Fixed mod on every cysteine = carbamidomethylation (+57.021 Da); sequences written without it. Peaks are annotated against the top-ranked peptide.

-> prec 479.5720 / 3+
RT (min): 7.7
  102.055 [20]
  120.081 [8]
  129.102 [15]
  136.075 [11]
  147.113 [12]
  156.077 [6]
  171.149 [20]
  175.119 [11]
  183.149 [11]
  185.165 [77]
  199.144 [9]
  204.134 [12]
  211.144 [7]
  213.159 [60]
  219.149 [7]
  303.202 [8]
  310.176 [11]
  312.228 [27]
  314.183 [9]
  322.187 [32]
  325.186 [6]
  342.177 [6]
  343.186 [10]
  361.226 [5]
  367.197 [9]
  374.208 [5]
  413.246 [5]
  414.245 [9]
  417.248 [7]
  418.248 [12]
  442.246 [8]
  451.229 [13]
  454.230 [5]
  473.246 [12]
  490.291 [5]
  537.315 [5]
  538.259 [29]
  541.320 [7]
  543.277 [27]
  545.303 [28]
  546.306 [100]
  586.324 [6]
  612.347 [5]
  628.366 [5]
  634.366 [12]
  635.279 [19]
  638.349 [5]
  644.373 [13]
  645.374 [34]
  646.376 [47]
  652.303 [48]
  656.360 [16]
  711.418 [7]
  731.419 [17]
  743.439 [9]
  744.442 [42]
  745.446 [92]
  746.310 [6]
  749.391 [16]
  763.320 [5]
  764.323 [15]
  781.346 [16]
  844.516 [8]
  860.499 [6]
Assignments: y1 +R 175.119 | y2 +F 322.187 | y3 +E 451.229 | y4 +S 538.259 | y5 +N 652.303 | y6 +E 781.346 | b5 543.277 | b6 +L 656.360 | y5-17 635.279 | y6-17 764.323 | b3-18 325.186 | b6-18 638.349 | a6 628.366 | imm E 102.055 | imm F 120.081
Top candidate: DKVAELENSEFR (prob. 99%)
PTMs: none
Molecular formula: C61H97N17O23
Monoisotopic mass: 1435.6943 Da
Precursor mass error: -0.1 ppm
Measured neutral mass: 1435.694 Da

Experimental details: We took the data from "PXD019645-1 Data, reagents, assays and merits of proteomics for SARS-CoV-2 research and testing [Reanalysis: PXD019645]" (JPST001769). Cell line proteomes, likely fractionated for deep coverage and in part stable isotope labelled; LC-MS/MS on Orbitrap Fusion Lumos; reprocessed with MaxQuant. Enzyme used for proteolysis: trypsin. Data acquired on Orbitrap Fusion Lumos.